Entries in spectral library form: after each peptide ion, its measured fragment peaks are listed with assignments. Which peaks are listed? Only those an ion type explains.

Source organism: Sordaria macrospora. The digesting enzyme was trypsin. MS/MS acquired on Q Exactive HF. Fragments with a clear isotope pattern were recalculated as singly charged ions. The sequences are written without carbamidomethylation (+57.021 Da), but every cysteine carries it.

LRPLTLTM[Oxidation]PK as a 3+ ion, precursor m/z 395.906
84.08 10 immonium K-NH3
86.10 82 immonium L/I
129.10 12 y1-H2O+
130.09 4 y1-NH3+
147.11 13 y1+
175.12 7 b3-H2O++
183.15 13 PL-CO internal
187.14 12 LT-CO internal
197.13 3 LT-H2O internal
211.14 4 PL internal
215.14 3 LT internal
226.16 18 y2-H2O+
244.17 100 y2+
249.09 11 TM[Oxidation] internal
253.17 52 b2-NH3+
270.19 28 b2+
282.19 7 b5-H2O++
291.19 9 b5++
327.20 11 y3-CH4SO+
339.25 4 a3+
362.17 3 LTM[Oxidation] internal
367.24 4 b3+
389.90 7 p-H2O+++
391.20 14 y3+
428.25 28 y4-CH4SO+
452.33 33 a4+
480.33 58 b4+
492.25 78 y4+
527.81 3 y9-H2O++
541.34 26 y5-CH4SO+
553.38 11 a5+
563.37 49 b5-H2O+
581.38 41 b5+
587.32 4 y5-H2O+
605.33 33 y5+
642.38 4 y6-CH4SO+
694.46 3 b6+
706.38 7 y6+
Match confidence: very strong, 99%